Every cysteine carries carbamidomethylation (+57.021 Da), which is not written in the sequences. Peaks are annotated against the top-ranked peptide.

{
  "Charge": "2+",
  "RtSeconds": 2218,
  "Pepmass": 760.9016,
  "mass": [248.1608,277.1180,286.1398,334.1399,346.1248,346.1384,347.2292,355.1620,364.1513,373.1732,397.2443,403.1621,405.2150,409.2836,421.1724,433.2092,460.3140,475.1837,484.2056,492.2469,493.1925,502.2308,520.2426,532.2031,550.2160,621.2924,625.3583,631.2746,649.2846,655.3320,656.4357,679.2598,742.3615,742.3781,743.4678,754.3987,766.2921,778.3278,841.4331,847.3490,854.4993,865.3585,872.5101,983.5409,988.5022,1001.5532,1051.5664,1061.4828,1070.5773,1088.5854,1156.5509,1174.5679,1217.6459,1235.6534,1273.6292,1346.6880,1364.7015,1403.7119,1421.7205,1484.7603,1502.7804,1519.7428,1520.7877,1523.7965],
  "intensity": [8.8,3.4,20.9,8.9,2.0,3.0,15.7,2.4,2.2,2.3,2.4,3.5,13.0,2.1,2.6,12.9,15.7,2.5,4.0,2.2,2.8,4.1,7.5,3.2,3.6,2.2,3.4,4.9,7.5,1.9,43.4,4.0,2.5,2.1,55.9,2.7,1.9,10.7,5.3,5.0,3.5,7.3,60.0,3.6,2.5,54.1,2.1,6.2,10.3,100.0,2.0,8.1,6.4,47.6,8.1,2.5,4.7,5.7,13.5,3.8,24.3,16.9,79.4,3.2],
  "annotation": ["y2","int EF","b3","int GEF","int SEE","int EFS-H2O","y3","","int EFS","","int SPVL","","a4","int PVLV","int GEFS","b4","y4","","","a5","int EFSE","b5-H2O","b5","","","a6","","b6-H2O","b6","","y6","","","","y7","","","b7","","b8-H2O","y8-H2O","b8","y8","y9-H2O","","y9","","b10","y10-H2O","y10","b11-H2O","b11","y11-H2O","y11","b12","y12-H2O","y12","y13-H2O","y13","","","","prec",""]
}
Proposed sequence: VGEFSEESPVLVTK (confidence 99%)
Modified residues: none | Chemical formula: C68H109N15O24 | Theoretical neutral mass: 1519.7770 Da | Precursor error: +7.7 ppm | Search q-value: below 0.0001 | Organism: Chryseobacterium nematophagum | Precursor neutral mass: 1519.789 Da

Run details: Derived from Chryseobacterium nematophagum. Recorded for this sample: material: culture supernatant (secreted proteins); genotype: wild type; time: overnight culture; extract: TCA precipitation. The peptides result from digestion with trypsin. Data acquired on timsTOF HT.